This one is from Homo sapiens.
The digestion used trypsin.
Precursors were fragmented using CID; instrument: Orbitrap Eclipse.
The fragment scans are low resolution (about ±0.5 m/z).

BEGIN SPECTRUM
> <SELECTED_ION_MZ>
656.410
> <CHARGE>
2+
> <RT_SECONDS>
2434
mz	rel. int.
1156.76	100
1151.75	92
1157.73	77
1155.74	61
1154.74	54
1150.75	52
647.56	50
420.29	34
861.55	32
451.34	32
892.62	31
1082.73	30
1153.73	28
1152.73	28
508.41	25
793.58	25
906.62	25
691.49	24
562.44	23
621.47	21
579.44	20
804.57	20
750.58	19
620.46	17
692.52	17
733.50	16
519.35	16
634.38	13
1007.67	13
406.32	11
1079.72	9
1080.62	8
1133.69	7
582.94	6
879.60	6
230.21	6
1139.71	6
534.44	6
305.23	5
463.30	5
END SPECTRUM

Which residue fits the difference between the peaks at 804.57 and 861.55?
Difference 56.98, in line with glycine (G) (residue mass 57.02).

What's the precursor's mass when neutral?
1310.805 Da, where the mass equals 2 times (m/z − 1.00728).

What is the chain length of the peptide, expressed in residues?
The peptide is 7 residues long.

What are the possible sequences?
[TMTpro]-TGVELGK[TMTpro]
Match confidence: strong
Other candidates: none

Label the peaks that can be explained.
[(451.34, "y1"), (508.41, "y2"), (621.47, "y3"), (750.58, "y4"), (906.62, "y6"), (406.32, "b1"), (463.30, "b2"), (562.44, "b3"), (691.49, "b4"), (804.57, "b5"), (861.55, "b6"), (733.50, "y4-NH3"), (534.44, "a3"), (647.56, "p-H2O^2")]

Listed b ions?
b1, b2, b3, b4, b5 and b6.